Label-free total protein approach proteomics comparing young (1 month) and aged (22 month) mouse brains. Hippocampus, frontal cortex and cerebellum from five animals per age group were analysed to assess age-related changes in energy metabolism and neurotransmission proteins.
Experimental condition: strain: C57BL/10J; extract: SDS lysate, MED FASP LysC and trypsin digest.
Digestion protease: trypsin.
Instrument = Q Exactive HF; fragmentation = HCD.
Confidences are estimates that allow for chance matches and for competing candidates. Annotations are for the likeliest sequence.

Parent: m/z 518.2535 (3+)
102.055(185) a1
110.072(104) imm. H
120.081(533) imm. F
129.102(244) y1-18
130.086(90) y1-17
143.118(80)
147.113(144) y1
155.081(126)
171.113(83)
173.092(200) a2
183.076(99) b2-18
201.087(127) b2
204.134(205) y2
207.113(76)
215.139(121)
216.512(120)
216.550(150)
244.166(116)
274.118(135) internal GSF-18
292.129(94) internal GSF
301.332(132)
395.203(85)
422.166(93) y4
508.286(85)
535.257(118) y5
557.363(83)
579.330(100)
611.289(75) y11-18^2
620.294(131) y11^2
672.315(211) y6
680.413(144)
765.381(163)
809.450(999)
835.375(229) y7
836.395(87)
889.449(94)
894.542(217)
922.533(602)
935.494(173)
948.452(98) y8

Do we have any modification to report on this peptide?
The answer is yes: deamidation on N12.

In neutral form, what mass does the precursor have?
Result 1551.739 Da; calc: (m/z − 1.00728) × 3.

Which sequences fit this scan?
EALGSFIYHLCN[+0.9840]GK
Confidence: confident
Not ruled out: none found

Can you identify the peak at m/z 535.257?
The m/z 535.257 peak is y5, meaning the last 5 residues (LCNGK), charge 1+.

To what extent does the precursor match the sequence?
Referenced to the computed m/z of 518.2537, the error is -0.3 ppm.